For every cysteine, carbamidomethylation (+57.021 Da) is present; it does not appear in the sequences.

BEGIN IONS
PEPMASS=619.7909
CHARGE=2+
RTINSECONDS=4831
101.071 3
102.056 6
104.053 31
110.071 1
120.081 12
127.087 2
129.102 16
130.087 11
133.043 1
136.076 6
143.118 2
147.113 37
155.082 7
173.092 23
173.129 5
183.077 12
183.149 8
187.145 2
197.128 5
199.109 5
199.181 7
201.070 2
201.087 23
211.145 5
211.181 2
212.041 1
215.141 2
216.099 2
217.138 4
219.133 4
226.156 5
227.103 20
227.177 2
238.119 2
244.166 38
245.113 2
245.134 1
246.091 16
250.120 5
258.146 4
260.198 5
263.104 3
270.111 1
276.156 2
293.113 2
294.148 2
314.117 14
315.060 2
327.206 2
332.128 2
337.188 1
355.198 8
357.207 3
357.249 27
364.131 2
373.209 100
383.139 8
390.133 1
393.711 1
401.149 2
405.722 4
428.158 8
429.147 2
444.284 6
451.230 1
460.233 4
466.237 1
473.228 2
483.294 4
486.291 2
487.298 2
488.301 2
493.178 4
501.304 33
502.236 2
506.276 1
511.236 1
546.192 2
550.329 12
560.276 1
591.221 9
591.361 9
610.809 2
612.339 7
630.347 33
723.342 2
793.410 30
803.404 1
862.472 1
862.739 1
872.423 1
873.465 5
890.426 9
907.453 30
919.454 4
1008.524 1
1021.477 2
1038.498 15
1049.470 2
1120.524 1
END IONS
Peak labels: 102.056 [a1]; 104.053 [imm. M]; 129.102 [y1-18]; 130.087 [y1-17]; 136.076 [imm. Y]; 147.113 [y1]; 173.092 [a2]; 183.077 [b2-18]; 183.149 [int. PI-28]; 201.087 [b2]; 211.145 [int. PI]; 246.091 [int. MN]; 260.198 [y2]; 293.113 [int. YE]; 314.117 [b3-18]; 332.128 [b3]; 355.198 [int. GSPI]; 357.249 [y3]; 428.158 [b4-18]; 429.147 [b4-17]; 444.284 [y4]; 483.294 [y5-18]; 501.304 [y5]; 511.236 [y9-17^2]; 591.221 [b5-18]; 612.339 [y6-18]; 630.347 [y6]; 793.410 [y7]; 890.426 [y8-17]; 907.453 [y8]; 1021.477 [y9-17]; 1038.498 [y9]
Leading candidate: EAMNYEGSPIK
Probability: 99%
Mods: none
Elemental formula: C53H83N13O19S
Calculated monoisotopic mass: 1237.5649 Da
Precursor error: +1.9 ppm
Share of listed intensity explained: 56%
Cleavages seen: 9 of 10
Protein: Nucleophosmin (NPM1, P06748)
Residues: 63-73
Protein's organism: Homo sapiens
Observed mass: 1237.567 Da
Order not fixed by the main ion series: E1-A2

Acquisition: This one is from Homo sapiens. Conditions of this sample: material: colorectal tissue, microdissected cells (FFPE); clinical group: cancer. Note that fragmentation was by HCD.